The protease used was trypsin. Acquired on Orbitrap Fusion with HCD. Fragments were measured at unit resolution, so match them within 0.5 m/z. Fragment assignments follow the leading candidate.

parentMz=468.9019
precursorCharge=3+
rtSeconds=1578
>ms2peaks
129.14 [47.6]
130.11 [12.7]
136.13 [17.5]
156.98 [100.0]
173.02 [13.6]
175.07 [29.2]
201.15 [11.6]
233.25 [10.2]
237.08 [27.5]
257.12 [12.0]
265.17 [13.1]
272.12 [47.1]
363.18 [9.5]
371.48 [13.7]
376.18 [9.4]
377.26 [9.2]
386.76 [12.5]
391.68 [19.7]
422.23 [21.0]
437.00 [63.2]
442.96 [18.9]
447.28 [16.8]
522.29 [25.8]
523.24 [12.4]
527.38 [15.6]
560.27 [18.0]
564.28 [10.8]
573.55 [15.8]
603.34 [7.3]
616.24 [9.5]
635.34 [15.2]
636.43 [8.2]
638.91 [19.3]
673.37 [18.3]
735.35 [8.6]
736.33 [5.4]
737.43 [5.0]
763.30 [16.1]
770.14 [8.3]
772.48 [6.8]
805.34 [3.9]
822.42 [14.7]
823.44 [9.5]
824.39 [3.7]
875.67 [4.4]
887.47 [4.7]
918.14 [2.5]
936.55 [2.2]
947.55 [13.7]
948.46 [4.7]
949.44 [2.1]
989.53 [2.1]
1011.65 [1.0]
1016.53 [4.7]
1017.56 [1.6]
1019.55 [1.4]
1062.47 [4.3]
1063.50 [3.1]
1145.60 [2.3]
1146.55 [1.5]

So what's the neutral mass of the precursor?
1403.684 Da [(m/z − 1.00728) × 3].

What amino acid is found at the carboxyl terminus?
It is arginine (R).

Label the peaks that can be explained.
175.07 (y1), 522.29 (y4), 635.34 (y5), 772.48 (y6), 386.76 (y6++), 887.47 (y7), 1016.53 (y8), 1145.60 (y9), 573.55 (y9++), 638.91 (y10++), 770.14 (b6), 156.98 (y1-H2O), 564.28 (y9-H2O++), 616.24 (b10++ or b5-NH3), 136.13 (immonium Y), 636.43 (y5 isotope), 1017.56 (y8 isotope), 1146.55 (y9 isotope)

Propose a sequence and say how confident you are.
KMEEDHLYALR
Reliability: confident